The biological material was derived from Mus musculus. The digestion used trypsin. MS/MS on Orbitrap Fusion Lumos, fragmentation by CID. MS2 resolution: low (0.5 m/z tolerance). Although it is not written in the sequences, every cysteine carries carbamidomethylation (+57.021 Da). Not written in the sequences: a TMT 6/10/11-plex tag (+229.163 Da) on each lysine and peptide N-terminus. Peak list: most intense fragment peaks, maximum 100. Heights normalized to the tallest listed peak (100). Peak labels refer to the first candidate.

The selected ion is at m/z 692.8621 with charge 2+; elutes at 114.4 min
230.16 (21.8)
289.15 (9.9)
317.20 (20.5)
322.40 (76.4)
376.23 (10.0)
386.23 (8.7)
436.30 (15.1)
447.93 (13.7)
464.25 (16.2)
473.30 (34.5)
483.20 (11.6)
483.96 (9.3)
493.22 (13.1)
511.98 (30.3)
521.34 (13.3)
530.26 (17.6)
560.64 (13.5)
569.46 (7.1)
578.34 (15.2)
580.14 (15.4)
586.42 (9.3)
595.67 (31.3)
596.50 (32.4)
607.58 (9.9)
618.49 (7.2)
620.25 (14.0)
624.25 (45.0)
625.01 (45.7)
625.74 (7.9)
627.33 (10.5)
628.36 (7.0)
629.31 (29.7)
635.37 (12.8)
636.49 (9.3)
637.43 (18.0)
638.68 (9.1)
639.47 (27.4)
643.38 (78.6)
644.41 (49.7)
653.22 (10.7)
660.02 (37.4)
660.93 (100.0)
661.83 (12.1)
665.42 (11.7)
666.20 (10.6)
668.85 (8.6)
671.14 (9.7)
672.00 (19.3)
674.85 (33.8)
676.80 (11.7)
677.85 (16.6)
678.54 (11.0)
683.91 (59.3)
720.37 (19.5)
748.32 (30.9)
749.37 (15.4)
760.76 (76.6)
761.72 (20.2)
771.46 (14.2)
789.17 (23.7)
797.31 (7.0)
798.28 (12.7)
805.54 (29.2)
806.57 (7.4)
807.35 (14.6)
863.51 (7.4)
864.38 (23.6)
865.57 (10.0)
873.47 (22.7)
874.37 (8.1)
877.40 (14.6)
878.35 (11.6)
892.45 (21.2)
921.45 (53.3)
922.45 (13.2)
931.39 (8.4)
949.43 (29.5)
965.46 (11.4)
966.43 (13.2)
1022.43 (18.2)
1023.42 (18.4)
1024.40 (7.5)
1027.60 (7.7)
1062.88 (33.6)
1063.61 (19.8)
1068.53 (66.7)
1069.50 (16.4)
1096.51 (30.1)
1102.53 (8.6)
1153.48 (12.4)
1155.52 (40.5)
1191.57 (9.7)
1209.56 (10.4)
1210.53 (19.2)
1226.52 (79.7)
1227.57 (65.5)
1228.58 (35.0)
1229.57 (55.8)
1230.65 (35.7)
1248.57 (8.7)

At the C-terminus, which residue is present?
Arginine, i.e. R.

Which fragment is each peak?
y6 580.14; y7 +G 637.43; y9 +GL 807.35; y10 +G 864.38; y11 +G 921.45; y12 +F 1068.53; b1 +S 317.20; b2 +F 464.25; b3 +G 521.34; b4 +G 578.34; b5 +G 635.37; b6 +L 748.32; b7 +G 805.54; b8 +S 892.45; b9 +G 949.43; b10 +F 1096.51; b11 +G 1153.48; b12 +G 1210.53; y7-NH3 620.25; b9-H2O 931.39; y3 or a1 289.15; y4 or a2 436.30; y5 or a3 493.22; precursor-H2O++ 683.91; b6 isotope 749.37; b7 isotope 806.57; y10 isotope 865.57; y11 isotope 922.45; y12 isotope 1069.50

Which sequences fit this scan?
SFGGGLGSGFGGR
Conf.: confident

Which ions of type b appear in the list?
b1, b2, b3, b4, b5, b6, b7, b8, b9, b10, b11 and b12.